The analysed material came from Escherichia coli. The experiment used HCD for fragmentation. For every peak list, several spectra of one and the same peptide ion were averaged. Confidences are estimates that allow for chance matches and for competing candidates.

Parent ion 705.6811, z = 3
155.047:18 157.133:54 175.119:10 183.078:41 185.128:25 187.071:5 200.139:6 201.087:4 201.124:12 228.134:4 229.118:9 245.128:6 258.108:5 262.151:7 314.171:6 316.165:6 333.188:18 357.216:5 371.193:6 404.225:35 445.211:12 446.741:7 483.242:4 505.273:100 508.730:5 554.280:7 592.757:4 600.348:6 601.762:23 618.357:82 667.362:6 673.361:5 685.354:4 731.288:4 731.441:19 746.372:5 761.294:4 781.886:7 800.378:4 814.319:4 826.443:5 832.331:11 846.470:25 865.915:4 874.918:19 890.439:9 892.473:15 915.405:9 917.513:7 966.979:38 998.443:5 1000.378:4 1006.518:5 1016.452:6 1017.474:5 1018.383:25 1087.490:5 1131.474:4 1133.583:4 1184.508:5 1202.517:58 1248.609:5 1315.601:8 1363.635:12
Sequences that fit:
  VEYM[+15.9949]LQSQIN[+0.9840]PQLAGHGGR: 85%
Calculated monoisotopic mass: 2114.0215 Da | Explained intensity: 8% | Backbone bonds with an ion: 6 of 18 | Protein: Fe/S biogenesis protein NfuA (nfuA, P63020) | Order not shown by the fragments: V1-E2, Y3-N10, P11-Q12, G15-G18
Annotated peaks:
y(1): 175.12
y(5): 483.24
y(6): 554.28
y(7): 667.36
y(9): 892.47
y(9)++: 446.74
b(2): 229.12
a(2): 201.12